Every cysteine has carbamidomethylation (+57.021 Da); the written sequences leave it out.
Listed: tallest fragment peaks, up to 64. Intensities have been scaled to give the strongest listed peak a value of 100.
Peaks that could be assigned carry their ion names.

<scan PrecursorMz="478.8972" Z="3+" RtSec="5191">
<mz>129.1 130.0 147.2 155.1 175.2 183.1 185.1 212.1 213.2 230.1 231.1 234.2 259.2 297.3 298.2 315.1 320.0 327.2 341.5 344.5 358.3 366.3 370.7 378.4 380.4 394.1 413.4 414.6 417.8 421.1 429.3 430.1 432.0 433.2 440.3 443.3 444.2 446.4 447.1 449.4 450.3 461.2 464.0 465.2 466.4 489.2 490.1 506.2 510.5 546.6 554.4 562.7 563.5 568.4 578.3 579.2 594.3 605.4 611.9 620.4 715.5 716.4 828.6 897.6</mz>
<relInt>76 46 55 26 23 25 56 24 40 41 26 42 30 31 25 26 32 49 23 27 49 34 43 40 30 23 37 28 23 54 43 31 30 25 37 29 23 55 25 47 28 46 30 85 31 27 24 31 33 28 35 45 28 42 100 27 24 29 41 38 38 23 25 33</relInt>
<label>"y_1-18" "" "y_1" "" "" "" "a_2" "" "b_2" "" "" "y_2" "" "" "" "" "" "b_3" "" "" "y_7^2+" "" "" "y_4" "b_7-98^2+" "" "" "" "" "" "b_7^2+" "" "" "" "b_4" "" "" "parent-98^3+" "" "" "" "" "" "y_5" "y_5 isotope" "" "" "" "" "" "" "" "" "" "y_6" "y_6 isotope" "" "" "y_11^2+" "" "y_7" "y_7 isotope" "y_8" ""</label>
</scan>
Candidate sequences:
* PDNLS(ph)LHLSGSSK 0.99
Chemical formula: C57H96N17O24P; Calculated monoisotopic mass: 1433.6552 Da; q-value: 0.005; Taxon: Saccharomyces cerevisiae; Measured neutral mass: 1433.670 Da; Residues whose order the peaks leave open: P1-D2, G10-S11

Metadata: The sample was taken from Saccharomyces cerevisiae. The proteins had been digested by trypsin. These spectra were measured on Orbitrap Fusion Lumos. Fragments were measured at unit resolution, so match them within 0.5 m/z.